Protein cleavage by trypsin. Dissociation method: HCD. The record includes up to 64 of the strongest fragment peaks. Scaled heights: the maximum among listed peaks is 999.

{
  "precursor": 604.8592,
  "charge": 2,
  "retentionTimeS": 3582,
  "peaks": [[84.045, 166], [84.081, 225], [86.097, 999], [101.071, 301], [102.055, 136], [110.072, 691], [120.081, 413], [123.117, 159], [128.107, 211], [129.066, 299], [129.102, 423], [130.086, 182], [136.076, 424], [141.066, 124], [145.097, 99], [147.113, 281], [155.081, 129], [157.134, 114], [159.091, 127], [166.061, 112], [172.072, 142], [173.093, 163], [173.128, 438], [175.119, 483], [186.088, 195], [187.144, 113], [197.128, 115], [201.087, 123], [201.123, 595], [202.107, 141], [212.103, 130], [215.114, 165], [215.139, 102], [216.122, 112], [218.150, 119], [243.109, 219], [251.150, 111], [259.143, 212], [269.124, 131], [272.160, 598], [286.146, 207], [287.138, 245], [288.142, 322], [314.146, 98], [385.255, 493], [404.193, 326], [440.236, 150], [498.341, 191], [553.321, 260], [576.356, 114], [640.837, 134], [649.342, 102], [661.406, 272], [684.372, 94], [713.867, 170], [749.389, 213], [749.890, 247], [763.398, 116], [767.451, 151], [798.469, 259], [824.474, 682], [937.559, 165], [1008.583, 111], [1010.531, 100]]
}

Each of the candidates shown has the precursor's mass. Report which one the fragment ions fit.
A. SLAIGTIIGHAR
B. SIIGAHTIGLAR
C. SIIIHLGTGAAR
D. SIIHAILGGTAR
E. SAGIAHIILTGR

Answer: A
The matched b and y ions number 8 for A, 4 for B, 3 for C, 3 for D and 1 for E.

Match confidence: 0.99
Interpreted peaks: L/I immonium (86.10); H immonium (110.07); a2 (173.13); y1 (175.12); b2 (201.12); b3 (272.16); y4 (440.24); y5 (553.32); y7 (767.45); y8 (824.47); y9 (937.56)